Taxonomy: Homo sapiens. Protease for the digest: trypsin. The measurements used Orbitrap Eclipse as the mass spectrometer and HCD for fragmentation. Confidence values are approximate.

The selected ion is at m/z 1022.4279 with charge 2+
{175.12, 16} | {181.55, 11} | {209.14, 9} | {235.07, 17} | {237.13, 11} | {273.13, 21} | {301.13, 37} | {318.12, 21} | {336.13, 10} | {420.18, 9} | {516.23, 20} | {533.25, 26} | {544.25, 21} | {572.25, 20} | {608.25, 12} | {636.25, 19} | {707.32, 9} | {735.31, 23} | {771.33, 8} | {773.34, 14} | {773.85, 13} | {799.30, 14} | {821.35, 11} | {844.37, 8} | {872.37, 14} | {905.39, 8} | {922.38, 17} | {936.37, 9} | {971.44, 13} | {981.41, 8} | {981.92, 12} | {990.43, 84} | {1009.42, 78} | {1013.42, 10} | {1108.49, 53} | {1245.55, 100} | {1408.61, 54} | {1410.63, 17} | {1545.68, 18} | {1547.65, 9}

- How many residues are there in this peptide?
  Number of residues: 16.

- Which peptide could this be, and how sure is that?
  SM(ox)TYHYHVSTC(cam)QPTC(cam)R (very high)

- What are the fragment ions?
  175.12 = y1; 209.14 = int. HV-28; 235.07 = b2; 237.13 = int. HV; 273.13 = int. YH-28; 301.13 = int. YH; 318.12 = b3-18; 336.13 = b3; 516.23 = y4-17; 533.25 = y4; 572.25 = b5-64; 608.25 = a5; 636.25 = b5; 735.31 = b6-64; 773.34 = y12^2; 799.30 = b6; 821.35 = y6; 872.37 = b7-64; 905.39 = y14^2; 922.38 = y7; 936.37 = b7; 971.44 = b8-64; 990.43 = parent-64^2; 1009.42 = y8; 1013.42 = parent-18^2; 1108.49 = y9; 1245.55 = y10; 1408.61 = y11; 1545.68 = y12

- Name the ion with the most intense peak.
  Ion y10 is the peak at m/z 1245.55: the last 10 residues (HVSTCQPTCR), charge 1+.

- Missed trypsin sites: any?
  Missed cleavages: none.

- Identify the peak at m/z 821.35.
  At m/z 821.35 the ion is y6, which denotes the last 6 residues (CQPTCR), charge 1+.

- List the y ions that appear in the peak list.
  y1, y4, y6, y7, y8, y9, y10, y11, y12 and y14.